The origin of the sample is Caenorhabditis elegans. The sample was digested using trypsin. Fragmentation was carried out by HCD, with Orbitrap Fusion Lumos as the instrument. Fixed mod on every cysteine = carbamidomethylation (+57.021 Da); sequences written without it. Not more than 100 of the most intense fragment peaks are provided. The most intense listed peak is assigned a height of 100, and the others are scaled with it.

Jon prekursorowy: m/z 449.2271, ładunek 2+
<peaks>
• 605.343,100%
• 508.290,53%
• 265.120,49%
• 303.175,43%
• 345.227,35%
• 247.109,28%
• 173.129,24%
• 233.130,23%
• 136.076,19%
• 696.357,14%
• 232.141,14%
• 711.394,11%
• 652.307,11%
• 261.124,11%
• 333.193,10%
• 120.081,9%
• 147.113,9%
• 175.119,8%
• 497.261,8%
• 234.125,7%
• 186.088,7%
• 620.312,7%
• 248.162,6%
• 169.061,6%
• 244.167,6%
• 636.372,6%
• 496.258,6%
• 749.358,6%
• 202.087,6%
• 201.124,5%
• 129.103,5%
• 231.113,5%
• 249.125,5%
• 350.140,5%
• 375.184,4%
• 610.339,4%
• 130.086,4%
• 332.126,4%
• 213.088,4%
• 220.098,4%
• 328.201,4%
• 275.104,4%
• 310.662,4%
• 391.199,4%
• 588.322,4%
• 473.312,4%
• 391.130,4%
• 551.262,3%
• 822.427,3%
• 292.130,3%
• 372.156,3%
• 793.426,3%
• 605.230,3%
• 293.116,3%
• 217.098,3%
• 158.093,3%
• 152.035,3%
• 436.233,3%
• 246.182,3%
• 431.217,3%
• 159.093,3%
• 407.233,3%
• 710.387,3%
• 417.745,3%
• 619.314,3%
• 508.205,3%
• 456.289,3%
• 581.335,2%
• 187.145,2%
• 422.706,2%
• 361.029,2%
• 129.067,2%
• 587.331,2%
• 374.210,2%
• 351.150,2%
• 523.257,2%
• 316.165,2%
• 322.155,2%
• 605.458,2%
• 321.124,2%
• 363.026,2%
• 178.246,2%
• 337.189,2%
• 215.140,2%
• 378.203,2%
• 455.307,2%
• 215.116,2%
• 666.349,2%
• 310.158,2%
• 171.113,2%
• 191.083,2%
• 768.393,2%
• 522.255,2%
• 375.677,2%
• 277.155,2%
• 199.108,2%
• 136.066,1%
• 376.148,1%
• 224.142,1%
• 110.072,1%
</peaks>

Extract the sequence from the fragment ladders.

Precursor record: m/z 449.2271 | charge 2+ | neutral mass 896.440 Da.

Take water plus a proton (19.018) as the start and read the y series from the C-terminus:
y1 175.119: +156.101 = R
y2 232.141: +57.022 = G
y3 345.227: +113.086 = L/I
y4 508.290: +163.063 = Y
y5 605.343: +97.053 = P
From the final y ion to the full peptide (MH+): 292.10 = a gap, perhaps E + Y

Reading, N- to C-terminus: [292.10]PYLGR (unresolved stretches are given as masses). Any L could be I.

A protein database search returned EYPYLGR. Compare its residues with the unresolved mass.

EY weighs 292.106, for the gap of 292.10.
Calculated mass 896.439 Da; observed 896.440 Da.

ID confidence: secure, 99%
Fragment annotation:
| m/z | ion |
|---|---|
| 175.119 | y1+ |
| 232.141 | y2+ |
| 345.227 | y3+ |
| 508.290 | y4+ |
| 605.343 | y5+ |
| 303.175 | y5++ |
| 293.116 | b2+ |
| 158.093 | y1-NH3+ |
| 215.116 | y2-NH3+ |
| 328.201 | y3-NH3+ |
| 588.322 | y5-NH3+ |
| 275.104 | b2-H2O+ |
| 372.156 | b3-H2O+ |
| 265.120 | a2+ |
| 171.113 | int(LG) |
| 233.130 | int(YP-CO) |
| 261.124 | int(YP) |
| 277.155 | int(YL) |
| 374.210 | int(PYL) |
| 136.076 | immonium Y |